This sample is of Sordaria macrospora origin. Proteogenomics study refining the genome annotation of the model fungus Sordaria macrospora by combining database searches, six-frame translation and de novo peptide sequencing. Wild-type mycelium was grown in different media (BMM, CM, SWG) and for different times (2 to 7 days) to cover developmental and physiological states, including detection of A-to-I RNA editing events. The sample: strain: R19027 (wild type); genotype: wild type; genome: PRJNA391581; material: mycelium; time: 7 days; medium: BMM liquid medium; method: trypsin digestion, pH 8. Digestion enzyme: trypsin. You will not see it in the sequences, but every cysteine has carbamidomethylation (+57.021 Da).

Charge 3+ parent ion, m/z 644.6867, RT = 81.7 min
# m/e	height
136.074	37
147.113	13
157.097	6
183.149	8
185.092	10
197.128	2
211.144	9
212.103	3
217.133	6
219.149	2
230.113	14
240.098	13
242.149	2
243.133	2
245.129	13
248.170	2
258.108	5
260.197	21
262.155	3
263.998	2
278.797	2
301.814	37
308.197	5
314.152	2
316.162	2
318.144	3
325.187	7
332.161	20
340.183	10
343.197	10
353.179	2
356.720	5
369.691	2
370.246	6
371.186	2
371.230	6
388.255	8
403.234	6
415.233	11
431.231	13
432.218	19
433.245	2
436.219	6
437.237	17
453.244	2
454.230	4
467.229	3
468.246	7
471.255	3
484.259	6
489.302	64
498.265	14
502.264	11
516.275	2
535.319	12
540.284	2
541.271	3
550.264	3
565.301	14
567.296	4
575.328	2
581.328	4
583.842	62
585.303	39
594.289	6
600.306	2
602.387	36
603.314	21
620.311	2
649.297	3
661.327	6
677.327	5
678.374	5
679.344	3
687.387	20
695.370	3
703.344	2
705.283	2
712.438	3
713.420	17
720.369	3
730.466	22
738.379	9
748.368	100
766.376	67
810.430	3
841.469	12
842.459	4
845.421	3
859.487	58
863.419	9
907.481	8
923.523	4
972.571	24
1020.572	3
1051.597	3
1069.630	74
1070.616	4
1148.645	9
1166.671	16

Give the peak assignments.
147.113 = y1; 260.197 = y2; 388.255 = y3; 489.302 = y4; 602.387 = y5; 859.487 = y7; 972.571 = y8; 1069.630 = y9; 535.319 = y9²⁺; 1166.671 = y10; 583.842 = y10²⁺; 185.092 = b2; 332.161 = b3; 431.231 = b4; 502.264 = b5; 603.314 = b6; 766.376 = b7; 370.246 = y3-H2O; 371.230 = y3-NH3; 712.438 = y6-H2O; 713.420 = y6-NH3; 356.720 = y6-H2O²⁺; 841.469 = y7-H2O; 842.459 = y7-NH3; 575.328 = y10-NH3²⁺; 314.152 = b3-H2O; 484.259 = b5-H2O; 585.303 = b6-H2O; 748.368 = b7-H2O; 845.421 = b8-H2O; 157.097 = a2; 403.234 = a4; 738.379 = a7; 183.149 = int(PL-CO); 211.144 = int(PL); 212.103 = int(TQ-H2O); 217.133 = int(PF-CO); 230.113 = int(TQ); 240.098 = int(EQ-H2O); 242.149 = int(QI); 243.133 = int(LE); 245.129 = int(PF); 258.108 = int(EQ); 308.197 = int(PPL); 325.187 = int(QIT-H2O); 343.197 = int(QIT); 415.233 = int(PFVA); 437.237 = int(PPLE); 468.246 = int(PLEQ); 471.255 = int(QITQ); 565.301 = int(PPLEQ); 581.328 = int(PLEQI); 679.344 = int(PFVATY); 136.074 = imm. Y

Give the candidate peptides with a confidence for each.
1. SPFVATYPPLEQITQLK | high

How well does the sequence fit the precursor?
-1.1 ppm, based on a calculated m/z of 644.6874.

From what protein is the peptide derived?
Alpha-galactosidase (SMACR_05810, A0A8S8ZLT1), residues 2 to 18.

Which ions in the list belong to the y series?
y1, y2, y3, y4, y5, y7, y8, y9 and y10.